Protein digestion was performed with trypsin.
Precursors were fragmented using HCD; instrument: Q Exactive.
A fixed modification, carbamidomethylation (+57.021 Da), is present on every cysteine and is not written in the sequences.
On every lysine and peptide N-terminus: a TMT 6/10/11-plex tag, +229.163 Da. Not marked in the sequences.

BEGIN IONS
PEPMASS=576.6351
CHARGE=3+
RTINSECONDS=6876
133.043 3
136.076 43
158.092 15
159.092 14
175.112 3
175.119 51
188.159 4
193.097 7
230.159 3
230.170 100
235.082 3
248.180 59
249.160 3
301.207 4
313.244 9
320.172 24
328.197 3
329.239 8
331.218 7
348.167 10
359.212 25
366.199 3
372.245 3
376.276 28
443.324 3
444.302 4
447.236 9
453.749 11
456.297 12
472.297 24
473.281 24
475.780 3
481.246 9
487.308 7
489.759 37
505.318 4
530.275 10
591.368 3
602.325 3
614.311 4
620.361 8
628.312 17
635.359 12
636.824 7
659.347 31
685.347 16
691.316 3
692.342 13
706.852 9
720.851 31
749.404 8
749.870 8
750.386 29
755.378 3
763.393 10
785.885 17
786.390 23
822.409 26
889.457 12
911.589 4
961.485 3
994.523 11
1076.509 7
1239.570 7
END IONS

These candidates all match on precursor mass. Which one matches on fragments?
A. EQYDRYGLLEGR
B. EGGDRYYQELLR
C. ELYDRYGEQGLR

Best fit: C

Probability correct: 99%
Peak identities: 230.170 -> whole tag, 175.119 -> y1, 136.076 -> imm Y, 489.759 -> y8++, 720.851 -> b10++, 659.347 -> y6, 750.386 -> b4, 822.409 -> y7, 359.212 -> b1, 472.297 -> b2, 473.281 -> y4, 320.172 -> RY internal, 628.312 -> b8++, 685.347 -> y11++, 158.092 -> y1-NH3, 692.342 -> b9++, 889.457 -> b5-NH3, 635.359 -> b3, 453.749 -> b5++, 481.246 -> y8-NH3++, 331.218 -> a1, 1076.509 -> y9-NH3, 1239.570 -> y10-NH3, 444.302 -> a2, 602.325 -> y5, 328.197 -> y3-NH3, 961.485 -> y8-NH3